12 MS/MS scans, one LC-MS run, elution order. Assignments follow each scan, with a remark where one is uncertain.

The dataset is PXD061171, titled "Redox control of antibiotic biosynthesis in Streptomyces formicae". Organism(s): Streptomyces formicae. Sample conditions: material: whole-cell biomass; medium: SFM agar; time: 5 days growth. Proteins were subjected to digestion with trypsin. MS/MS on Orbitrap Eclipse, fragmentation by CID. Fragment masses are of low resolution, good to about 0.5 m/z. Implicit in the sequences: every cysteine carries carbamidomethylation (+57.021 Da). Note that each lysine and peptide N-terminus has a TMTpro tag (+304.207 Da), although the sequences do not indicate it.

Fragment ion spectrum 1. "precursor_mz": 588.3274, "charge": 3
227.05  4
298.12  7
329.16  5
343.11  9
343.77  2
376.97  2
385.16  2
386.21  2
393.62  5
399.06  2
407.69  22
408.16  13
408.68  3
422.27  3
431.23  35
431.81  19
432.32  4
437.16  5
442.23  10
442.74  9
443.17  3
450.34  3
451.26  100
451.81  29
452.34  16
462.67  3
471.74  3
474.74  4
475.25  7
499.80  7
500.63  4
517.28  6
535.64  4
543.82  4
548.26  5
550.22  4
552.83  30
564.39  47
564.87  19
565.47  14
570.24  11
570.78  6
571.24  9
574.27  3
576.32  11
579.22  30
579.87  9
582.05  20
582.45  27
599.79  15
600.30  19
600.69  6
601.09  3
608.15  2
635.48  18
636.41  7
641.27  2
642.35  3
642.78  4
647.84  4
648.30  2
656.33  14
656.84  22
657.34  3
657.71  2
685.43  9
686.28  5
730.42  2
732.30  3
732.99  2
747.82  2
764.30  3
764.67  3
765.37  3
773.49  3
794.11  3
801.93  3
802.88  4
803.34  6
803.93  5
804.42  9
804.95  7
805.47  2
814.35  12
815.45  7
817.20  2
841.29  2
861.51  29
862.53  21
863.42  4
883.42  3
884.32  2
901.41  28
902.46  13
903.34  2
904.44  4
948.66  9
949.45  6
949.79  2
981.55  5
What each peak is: 451.26 (y1), 564.39 (y2), 635.48 (y3), 861.51 (y5), 431.23 (y5++), 948.66 (y6), 474.74 (y6++), 548.26 (b2), 685.43 (b3), 343.11 (b3++), 814.35 (b4), 407.69 (b4++), 901.41 (b5), 599.79 (b8++), 656.33 (b9++), 883.42 (b5-H2O), 442.23 (b5-H2O++), 582.05 (p-H2O+++), 636.41 (y3 iso1), 686.28 (b3 iso1), 815.45 (b4 iso1), 902.46 (b5 iso1)
Call: NEHESPEALK picked at isotope +1
Posterior probability: 99%
Share of listed intensity explained: 44%

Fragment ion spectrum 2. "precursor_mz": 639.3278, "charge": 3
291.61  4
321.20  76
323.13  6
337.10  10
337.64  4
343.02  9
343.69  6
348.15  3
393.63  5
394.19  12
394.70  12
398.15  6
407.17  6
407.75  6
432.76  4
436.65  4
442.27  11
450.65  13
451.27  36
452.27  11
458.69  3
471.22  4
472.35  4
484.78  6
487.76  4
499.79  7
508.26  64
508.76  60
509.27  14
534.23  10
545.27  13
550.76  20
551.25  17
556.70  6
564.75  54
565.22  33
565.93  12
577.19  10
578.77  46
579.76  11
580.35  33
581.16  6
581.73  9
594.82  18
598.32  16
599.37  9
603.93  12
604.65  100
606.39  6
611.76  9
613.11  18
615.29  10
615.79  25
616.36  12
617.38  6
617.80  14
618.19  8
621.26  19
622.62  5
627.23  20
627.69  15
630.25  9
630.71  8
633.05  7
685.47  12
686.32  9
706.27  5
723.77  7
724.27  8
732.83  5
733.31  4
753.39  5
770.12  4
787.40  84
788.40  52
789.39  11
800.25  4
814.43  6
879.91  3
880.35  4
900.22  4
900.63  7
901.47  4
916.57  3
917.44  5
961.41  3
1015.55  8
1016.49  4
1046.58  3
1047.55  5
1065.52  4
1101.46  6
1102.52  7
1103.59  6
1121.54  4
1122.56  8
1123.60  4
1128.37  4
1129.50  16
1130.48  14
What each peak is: 577.19 (y5), 787.40 (y7), 394.70 (y7++), 450.65 (y8++), 1015.55 (y9), 508.26 (y9++), 442.27 (b1), 337.10 (b3++), 1129.50 (b7), 565.22 (b7++), 788.40 (y7 iso1)
Call: HACIN(+0.98)DLPIAESDR
Posterior probability: 65%
Close rivals: HACINDLPIAESDR picked at isotope +1 [25%]
Deamidation and a 13C precursor both add about 1 Da.

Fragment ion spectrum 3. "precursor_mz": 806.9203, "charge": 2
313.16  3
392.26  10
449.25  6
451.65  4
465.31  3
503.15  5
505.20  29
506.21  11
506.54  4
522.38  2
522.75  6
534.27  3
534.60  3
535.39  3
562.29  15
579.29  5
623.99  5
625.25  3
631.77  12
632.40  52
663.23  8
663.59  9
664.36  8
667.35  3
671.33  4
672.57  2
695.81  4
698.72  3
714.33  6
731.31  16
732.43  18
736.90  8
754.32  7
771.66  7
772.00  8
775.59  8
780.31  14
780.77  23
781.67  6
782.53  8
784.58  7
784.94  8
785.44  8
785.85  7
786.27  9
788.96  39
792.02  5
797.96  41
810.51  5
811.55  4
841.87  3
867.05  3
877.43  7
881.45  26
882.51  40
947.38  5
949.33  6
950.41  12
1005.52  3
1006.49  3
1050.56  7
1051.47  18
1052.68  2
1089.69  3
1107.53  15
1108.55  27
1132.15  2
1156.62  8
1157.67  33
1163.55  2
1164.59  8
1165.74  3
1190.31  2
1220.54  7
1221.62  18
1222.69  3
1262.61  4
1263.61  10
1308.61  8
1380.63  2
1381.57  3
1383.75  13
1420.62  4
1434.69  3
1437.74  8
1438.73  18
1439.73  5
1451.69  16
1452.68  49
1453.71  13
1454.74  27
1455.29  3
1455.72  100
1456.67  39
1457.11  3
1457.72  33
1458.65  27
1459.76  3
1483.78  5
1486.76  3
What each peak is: 505.20 (y5), 731.31 (y7), 949.33 (y9), 1050.56 (y10), 1163.55 (y11), 1220.54 (y12), 392.26 (b1), 449.25 (b2), 562.29 (b3), 663.23 (b4), 810.51 (b5), 881.45 (b6), 1107.53 (b8), 1164.59 (b9), 1221.62 (b10), 1308.61 (b11), 1437.74 (b12), 714.33 (y7-NH3), 534.27 (a3), 782.53 (a5), 506.21 (y5 iso1), 1165.74 (b9 iso1), 1222.69 (b10 iso1)
Call: SGLTFAPEGGSER picked at isotope +1
Posterior probability: 99%
Share of listed intensity explained: 20%

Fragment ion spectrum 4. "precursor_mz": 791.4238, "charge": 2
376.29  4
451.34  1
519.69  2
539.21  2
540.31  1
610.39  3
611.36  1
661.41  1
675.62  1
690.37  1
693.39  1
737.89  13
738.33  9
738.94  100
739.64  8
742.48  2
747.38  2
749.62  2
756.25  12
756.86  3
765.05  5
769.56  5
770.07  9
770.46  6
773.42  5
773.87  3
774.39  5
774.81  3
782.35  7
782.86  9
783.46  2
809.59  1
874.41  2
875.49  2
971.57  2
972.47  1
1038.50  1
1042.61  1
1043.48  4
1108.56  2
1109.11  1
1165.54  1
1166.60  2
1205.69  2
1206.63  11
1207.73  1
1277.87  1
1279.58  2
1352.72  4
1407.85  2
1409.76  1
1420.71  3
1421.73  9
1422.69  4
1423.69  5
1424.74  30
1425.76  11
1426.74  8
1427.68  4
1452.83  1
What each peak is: 1205.69 (y9), 376.29 (b1), 610.39 (b3), 874.41 (b5), 782.86 (p-NH3++), 611.36 (b3 iso1)
Call: AYATYYQLQR picked at isotope +1
Posterior probability: 70%

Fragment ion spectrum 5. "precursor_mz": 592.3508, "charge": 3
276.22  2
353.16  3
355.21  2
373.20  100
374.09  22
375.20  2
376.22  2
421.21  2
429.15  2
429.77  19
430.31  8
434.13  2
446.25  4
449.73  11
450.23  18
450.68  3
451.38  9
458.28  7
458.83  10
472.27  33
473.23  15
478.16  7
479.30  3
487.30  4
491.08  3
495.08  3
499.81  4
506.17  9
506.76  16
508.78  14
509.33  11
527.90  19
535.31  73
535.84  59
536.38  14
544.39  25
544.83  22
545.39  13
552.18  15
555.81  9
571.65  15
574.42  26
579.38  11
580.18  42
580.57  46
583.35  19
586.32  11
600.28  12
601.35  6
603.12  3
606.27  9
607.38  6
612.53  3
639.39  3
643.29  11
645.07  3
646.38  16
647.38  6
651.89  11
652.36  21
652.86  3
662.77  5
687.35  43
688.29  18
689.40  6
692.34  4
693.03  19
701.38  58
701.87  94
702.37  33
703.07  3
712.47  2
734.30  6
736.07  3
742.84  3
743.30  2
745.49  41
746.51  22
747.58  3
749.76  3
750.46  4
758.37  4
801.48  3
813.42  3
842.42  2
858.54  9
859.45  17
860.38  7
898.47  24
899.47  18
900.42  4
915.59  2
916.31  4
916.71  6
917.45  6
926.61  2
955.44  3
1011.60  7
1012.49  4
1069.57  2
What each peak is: 276.22 (y2), 373.20 (y3), 472.27 (y4), 600.28 (y5), 687.35 (y6), 758.37 (y7), 859.45 (y8), 430.31 (y8++), 458.83 (y9++), 434.13 (b1), 646.38 (b3), 745.49 (b4), 858.54 (b5), 915.59 (b6), 508.78 (b7++), 544.39 (b8++), 652.36 (b10++), 701.87 (b11++), 355.21 (y3-H2O), 583.35 (y5-NH3), 535.31 (b8-H2O++), 586.32 (p-H2O+++), 374.09 (y3 iso1), 647.38 (b3 iso1), 688.29 (y6 iso1), 746.51 (b4 iso1), 860.38 (y8 iso1)
Call: ELVVLGTASQVPTR picked at isotope +1
Posterior probability: 99%
Share of listed intensity explained: 46%

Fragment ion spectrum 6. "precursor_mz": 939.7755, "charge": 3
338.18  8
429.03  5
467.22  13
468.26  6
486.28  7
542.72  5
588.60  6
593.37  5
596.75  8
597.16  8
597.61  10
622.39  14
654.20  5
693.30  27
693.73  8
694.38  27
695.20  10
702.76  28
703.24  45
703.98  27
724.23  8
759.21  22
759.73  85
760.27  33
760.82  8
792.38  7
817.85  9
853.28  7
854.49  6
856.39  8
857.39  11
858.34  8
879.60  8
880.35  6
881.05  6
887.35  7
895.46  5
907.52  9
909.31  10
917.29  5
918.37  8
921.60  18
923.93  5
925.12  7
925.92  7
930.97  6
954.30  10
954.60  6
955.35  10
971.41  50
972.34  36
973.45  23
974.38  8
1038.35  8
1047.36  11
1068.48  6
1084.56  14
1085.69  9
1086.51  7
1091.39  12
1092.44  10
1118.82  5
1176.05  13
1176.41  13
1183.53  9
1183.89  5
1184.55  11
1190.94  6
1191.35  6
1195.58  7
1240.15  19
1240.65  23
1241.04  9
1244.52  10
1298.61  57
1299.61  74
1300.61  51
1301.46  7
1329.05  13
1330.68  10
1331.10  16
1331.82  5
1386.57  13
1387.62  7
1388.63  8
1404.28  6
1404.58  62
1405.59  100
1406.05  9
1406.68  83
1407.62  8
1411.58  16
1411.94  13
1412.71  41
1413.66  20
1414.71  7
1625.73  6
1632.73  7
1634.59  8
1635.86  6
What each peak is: 338.18 (y2), 467.22 (y3), 724.23 (y6), 853.28 (y7), 954.30 (y8), 1091.39 (y9), 596.75 (y10++), 1404.58 (y12), 703.24 (y12++), 759.73 (y13++), 1632.73 (y14), 622.39 (b3), 693.30 (b4), 856.39 (b5), 971.41 (b6), 1084.56 (b7), 1183.53 (b8), 1298.61 (b9), 1411.58 (b10), 1386.57 (y12-H2O), 857.39 (y15-H2O++), 468.26 (y3 iso1), 972.34 (b6 iso1), 1085.69 (b7 iso1), 1092.44 (y9 iso1), 1387.62 (y12-H2O iso1)
Call: MGEAYDIVDIPDTHTEAADEYR picked at isotope +2
Posterior probability: 99%
Share of listed intensity explained: 34%

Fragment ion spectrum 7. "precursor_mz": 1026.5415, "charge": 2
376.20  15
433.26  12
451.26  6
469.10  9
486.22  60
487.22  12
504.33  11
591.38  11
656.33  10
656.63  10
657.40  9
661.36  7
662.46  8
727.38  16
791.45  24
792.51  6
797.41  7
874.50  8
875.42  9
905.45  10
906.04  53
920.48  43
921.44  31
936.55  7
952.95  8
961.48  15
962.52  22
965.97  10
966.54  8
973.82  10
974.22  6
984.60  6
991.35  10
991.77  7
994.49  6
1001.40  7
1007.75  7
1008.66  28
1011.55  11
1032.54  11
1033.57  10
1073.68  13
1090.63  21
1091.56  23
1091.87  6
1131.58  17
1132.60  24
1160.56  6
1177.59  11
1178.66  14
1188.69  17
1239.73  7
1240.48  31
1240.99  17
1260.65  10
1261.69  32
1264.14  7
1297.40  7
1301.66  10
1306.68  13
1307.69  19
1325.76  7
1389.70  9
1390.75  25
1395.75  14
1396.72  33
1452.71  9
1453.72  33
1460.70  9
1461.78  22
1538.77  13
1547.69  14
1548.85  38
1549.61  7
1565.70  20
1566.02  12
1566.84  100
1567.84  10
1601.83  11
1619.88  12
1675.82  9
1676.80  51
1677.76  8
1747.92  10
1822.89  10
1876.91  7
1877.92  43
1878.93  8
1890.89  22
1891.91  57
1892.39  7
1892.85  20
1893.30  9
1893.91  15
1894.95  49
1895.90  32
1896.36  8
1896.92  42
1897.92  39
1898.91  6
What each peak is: 486.22 (y4), 656.33 (y6), 727.38 (y7), 874.50 (y8), 961.48 (y9), 1032.54 (y10), 1131.58 (y11), 1260.65 (y12), 1389.70 (y13), 1460.70 (y14), 1547.69 (y15), 1675.82 (y17), 376.20 (b1), 433.26 (b2), 504.33 (b3), 591.38 (b4), 662.46 (b5), 791.45 (b6), 920.48 (b7), 1090.63 (b9), 1177.59 (b10), 1395.75 (b12), 1452.71 (b13), 1565.70 (b14), 1876.91 (b17), 1601.83 (y16-NH3), 1001.40 (b8-H2O), 1160.56 (b10-NH3), 1306.68 (b11-H2O), 991.77 (a8), 487.22 (y4 iso1), 792.51 (b6 iso1), 921.44 (b7 iso1)
Call: AGASAEEVASFAGIPVDR picked at isotope +1
Posterior probability: 99%
Share of listed intensity explained: 28%

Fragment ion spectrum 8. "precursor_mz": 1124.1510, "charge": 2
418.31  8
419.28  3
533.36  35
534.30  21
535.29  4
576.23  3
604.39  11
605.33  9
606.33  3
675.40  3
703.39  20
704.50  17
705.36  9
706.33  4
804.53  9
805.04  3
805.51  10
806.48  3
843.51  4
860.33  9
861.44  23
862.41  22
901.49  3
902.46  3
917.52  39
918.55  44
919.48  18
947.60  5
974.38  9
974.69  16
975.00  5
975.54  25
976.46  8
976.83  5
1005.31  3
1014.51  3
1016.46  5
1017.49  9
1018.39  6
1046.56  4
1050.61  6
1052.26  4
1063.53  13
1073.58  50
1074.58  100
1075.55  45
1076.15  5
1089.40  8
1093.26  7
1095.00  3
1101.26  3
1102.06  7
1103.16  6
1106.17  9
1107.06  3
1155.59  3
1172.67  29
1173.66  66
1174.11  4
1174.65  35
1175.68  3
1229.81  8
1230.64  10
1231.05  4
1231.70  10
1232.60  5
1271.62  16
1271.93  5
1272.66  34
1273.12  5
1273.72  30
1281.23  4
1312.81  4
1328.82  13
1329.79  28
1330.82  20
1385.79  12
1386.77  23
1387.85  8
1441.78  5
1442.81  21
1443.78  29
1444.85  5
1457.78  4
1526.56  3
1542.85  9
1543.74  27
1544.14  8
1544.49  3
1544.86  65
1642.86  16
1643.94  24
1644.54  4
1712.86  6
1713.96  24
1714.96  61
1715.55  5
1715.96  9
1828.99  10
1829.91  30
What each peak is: 860.33 (y8), 917.52 (y9), 1073.58 (y11), 1271.62 (y13), 1441.78 (y15), 1542.85 (y16), 418.31 (b1), 533.36 (b2), 604.39 (b3), 703.39 (b4), 804.53 (b5), 861.44 (b6), 974.69 (b7), 1229.81 (b10), 1328.82 (b11), 1385.79 (b12), 1155.59 (y12-NH3), 675.40 (a4), 1172.67 (y12 or b9), 419.28 (b1 iso1)
Call: LDAVTGIVVGVGPGPYTGLR picked at isotope +2
Posterior probability: 99%
Share of listed intensity explained: 22%

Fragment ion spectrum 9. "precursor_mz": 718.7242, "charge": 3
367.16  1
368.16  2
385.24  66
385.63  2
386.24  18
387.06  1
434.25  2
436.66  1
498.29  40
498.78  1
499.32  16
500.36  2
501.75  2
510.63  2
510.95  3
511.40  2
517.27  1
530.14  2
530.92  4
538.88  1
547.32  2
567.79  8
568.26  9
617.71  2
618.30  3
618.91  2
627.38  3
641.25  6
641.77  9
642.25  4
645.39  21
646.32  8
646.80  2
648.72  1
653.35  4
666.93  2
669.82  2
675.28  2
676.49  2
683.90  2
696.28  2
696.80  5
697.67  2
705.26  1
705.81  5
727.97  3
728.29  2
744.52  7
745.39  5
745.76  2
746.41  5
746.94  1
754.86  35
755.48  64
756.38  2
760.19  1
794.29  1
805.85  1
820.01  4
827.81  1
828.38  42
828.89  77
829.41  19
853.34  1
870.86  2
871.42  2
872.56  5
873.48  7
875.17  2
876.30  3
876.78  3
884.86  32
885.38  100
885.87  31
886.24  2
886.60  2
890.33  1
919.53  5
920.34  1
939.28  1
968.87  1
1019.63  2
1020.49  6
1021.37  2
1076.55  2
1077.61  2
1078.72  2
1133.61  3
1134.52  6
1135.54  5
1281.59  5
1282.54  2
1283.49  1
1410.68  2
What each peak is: 385.24 (y3), 498.29 (y4), 645.39 (y5), 744.52 (y6), 872.56 (y7), 1076.55 (y9), 1133.61 (y10), 434.25 (b1), 547.32 (b2), 919.53 (b5), 1020.49 (b6), 1134.52 (b8), 568.26 (b8++), 1281.59 (b9), 641.77 (b9++), 754.86 (b11++), 828.89 (b12++), 885.38 (b13++), 368.16 (y3-NH3), 627.38 (y5-H2O), 696.28 (b10-H2O++), 646.32 (y5 iso1), 920.34 (b5 iso1), 1021.37 (b6 iso1), 1135.54 (b8 iso1), 1282.54 (b9 iso1)
Call: ELQDETGGFQVFIPLR picked at isotope +1
Posterior probability: 98%
Share of listed intensity explained: 54%

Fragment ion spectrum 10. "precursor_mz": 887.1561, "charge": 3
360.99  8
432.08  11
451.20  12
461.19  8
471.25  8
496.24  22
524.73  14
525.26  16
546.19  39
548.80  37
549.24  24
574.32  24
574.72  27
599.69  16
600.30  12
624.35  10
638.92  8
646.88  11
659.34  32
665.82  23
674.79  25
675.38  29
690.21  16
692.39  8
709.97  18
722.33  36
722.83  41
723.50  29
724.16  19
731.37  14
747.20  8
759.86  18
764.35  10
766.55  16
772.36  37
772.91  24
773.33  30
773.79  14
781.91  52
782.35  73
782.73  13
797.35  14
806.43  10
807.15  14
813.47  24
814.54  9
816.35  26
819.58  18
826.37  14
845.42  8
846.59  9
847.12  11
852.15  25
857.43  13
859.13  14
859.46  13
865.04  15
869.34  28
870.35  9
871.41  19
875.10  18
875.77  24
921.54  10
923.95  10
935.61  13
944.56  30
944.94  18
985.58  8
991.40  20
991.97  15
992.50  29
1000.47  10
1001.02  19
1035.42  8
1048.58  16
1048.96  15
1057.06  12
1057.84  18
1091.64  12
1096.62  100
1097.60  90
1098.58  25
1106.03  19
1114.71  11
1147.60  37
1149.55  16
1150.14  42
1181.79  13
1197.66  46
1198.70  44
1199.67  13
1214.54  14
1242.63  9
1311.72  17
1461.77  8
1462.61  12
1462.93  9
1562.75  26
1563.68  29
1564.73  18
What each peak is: 360.99 (y3), 432.08 (y4), 546.19 (y5), 659.34 (y6), 772.36 (y7), 871.41 (y8), 1000.47 (y9), 1097.60 (y10), 549.24 (y10++), 599.69 (y11++), 1311.72 (y12), 806.43 (y15++), 1048.58 (b7), 1147.60 (b8), 1461.77 (b11), 731.37 (b11++), 1562.75 (b12), 782.35 (b12++), 944.56 (b15++), 1001.02 (b16++), 1057.84 (b17++), 1114.71 (b18++), 1150.14 (b19++), 1214.54 (b20++), 722.33 (b11-H2O++), 935.61 (b15-H2O++), 1098.58 (y10 iso1), 1563.68 (b12 iso1)
Call: SWLQTAGVNSLTPQ(+0.98)VILNAEGR
Posterior probability: 60%
Close rivals: SWLQTAGVNSLTPQVILNAEGR picked at isotope +1 [30%]
Deamidation and a 13C precursor both add about 1 Da.

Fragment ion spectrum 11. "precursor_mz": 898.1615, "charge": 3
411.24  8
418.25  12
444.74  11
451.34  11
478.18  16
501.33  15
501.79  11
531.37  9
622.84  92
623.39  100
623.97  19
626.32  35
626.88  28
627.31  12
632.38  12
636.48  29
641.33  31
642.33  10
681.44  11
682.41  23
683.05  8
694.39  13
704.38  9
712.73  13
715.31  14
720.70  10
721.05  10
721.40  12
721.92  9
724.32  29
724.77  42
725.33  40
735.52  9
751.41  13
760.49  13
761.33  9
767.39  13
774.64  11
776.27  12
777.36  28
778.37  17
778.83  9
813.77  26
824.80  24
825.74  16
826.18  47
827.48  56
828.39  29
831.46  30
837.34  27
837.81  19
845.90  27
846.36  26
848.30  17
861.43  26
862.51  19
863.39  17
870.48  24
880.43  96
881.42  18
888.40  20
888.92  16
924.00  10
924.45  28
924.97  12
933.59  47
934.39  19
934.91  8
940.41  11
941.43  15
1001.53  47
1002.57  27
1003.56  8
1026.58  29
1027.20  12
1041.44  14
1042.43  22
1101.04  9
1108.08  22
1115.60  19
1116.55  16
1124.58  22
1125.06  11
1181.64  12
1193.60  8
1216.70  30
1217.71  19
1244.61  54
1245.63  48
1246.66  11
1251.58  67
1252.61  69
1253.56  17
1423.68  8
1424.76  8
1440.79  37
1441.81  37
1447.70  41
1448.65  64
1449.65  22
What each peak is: 478.18 (y4), 641.33 (y5), 827.48 (y6), 940.41 (y7), 1041.44 (y8), 1251.58 (y10), 626.32 (y10++), 1447.70 (y12), 724.77 (y12++), 845.90 (y14++), 418.25 (b1), 531.37 (b2), 632.38 (b3), 760.49 (b4), 831.46 (b5), 888.40 (b6), 1001.53 (b7), 1115.60 (b8), 1244.61 (b9), 1440.79 (b11), 721.05 (b11++), 826.18 (b13++), 870.48 (b6-H2O), 1423.68 (b11-NH3), 1216.70 (a9), 642.33 (y5 iso1), 828.39 (y6 iso1), 1002.57 (b7 iso1), 1116.55 (b8 iso1), 1245.63 (b9 iso1), 1424.76 (b11-NH3 iso1), 1441.81 (b11 iso1)
Call: ILTQAGINEPVPLTLWYTSDR picked at isotope +1
Posterior probability: 95%
Share of listed intensity explained: 37%

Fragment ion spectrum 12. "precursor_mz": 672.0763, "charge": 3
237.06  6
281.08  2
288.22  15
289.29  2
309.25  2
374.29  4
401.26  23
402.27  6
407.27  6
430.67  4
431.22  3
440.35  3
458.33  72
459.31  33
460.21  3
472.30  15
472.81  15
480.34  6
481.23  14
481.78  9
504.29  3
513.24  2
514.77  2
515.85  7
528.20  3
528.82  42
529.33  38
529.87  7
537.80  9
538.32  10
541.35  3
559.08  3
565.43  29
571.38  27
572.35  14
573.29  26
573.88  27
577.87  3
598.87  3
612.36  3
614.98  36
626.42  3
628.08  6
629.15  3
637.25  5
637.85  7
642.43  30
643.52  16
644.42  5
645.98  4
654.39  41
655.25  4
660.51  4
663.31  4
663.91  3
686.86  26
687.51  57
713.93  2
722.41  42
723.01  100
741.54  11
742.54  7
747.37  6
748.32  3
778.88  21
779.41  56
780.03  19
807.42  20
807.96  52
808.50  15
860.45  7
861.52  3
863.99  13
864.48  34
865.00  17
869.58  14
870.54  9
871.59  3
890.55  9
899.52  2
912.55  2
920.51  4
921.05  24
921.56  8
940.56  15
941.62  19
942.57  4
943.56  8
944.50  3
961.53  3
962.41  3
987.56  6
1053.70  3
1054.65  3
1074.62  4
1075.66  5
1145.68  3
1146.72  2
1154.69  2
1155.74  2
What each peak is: 288.22 (y2), 401.26 (y3), 458.33 (y4), 571.38 (y5), 642.43 (y6), 741.54 (y7), 869.58 (y8), 940.56 (y9), 1053.70 (y10), 1154.69 (y11), 577.87 (y11++), 747.37 (b5), 860.45 (b6), 961.53 (b7), 1074.62 (b8), 537.80 (b8++), 1145.68 (b9), 573.29 (b9++), 686.86 (b11++), 722.41 (b12++), 779.41 (b13++), 807.96 (b14++), 864.48 (b15++), 472.30 (b2-H2O), 943.56 (b7-H2O), 528.82 (b8-H2O++), 402.27 (y3 iso1), 643.52 (y6 iso1), 748.32 (b5 iso1), 861.52 (b6 iso1), 870.54 (y8 iso1), 1146.72 (b9 iso1)
Call: NAADALTIAQVALGLLR
Posterior probability: 90%
Precursor error: +8.1 ppm; Share of listed intensity explained: 44%